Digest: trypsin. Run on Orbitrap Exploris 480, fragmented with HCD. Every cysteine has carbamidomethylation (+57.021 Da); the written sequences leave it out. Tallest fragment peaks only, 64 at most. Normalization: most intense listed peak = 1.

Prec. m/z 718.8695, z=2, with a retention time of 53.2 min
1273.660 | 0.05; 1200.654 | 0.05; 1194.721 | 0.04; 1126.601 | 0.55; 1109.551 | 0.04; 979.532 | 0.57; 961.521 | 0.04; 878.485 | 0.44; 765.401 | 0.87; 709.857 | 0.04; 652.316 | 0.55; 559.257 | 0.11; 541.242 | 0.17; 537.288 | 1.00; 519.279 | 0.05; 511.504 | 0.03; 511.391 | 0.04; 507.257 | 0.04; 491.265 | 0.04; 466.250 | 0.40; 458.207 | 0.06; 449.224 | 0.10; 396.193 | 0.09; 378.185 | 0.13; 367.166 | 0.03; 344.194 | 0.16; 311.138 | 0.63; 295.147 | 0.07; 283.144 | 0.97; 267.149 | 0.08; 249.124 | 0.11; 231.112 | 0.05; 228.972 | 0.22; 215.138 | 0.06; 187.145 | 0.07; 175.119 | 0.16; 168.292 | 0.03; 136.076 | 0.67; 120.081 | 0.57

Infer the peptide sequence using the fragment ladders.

Neutral precursor mass: 1435.724 Da, from m/z 718.8695 at charge 2+.

The y ladder begins at 19.018 (water plus a proton) and is read from the C-terminus:
y1 175.119: +156.101 = R
y 466.250: +291.131 = a gap (could be Q + Y, in either order)
y 537.288: +71.038 = A
y 652.316: +115.028 = D
y 765.401: +113.085 = L/I
y 878.485: +113.084 = L/I
y 979.532: +101.047 = T
y 1126.601: +147.069 = F
y 1273.660: +147.059 = F
Delta (MH+ - last y): 163.07 = Y

b series, read from the N-terminus, beginning at a proton (1.007):
b2 311.138: +310.131 = a gap (could be F + Y, in either order)
b3 458.207: +147.069 = F
b4 559.257: +101.050 = T

So far the sequence reads YFFTLLDA[gap 291.131]R, with masses in place of the unread parts. Read L as L or I.

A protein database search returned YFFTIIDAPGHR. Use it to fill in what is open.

PGH accounts for the 291.131 gap (calc. 291.133).
Whole peptide: calculated 1435.725 Da, measured 1435.724.

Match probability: 0.99
Peak identities:
120.081 → immonium F
136.076 → immonium Y
175.119 → y1
187.145 → int TI-CO
215.138 → int TI
231.112 → int FT-H2O
249.124 → int FT
267.149 → int FF-CO
283.144 → a2
295.147 → int FF
311.138 → b2
396.193 → int FFT
449.224 → y4-NH3
458.207 → b3
466.250 → y4
537.288 → y5
541.242 → b4-H2O
559.257 → b4
652.316 → y6
765.401 → y7
878.485 → y8
961.521 → y9-H2O
979.532 → y9
1126.601 → y10
1273.660 → y11